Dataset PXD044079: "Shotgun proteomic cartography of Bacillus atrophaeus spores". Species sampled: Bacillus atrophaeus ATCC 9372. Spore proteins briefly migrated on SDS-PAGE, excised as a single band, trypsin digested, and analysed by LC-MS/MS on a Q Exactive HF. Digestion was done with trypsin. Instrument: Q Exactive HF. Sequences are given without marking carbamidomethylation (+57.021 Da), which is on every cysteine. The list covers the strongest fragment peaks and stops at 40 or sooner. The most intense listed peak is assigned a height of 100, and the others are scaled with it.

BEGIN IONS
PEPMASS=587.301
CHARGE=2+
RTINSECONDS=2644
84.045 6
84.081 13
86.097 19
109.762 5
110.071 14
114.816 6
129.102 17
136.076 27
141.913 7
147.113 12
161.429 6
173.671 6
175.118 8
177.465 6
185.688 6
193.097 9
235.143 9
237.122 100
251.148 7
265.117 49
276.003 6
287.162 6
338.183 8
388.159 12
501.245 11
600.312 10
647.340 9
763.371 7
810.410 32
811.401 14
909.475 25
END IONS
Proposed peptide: TYVYSHIYK
Match confidence: 0.99
Modified residues: none
Formula: C57H80N12O15
Monoisotopic mass: 1172.5866 Da
Backbone bonds with an ion: 4 of 8
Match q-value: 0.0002
Source protein: Exporter (BATR1942_02105, A0ABM5LUN2)
Position in protein: 466-474
Precursor neutral mass: 1172.587 Da
Order taken from the database: T1-Y2, S5-Y8
Peak identities: 84.081 (imm. K-NH3); 86.097 (imm. L/I); 110.071 (imm. H); 129.102 (y1-H2O); 136.076 (imm. Y); 147.113 (y1); 237.122 (a2); 251.148 (int(HI)); 265.117 (b2); 338.183 (int(SHI)); 388.159 (int(YSH)); 501.245 (int(YSHI)); 647.340 (y5); 810.410 (y6); 909.475 (y7)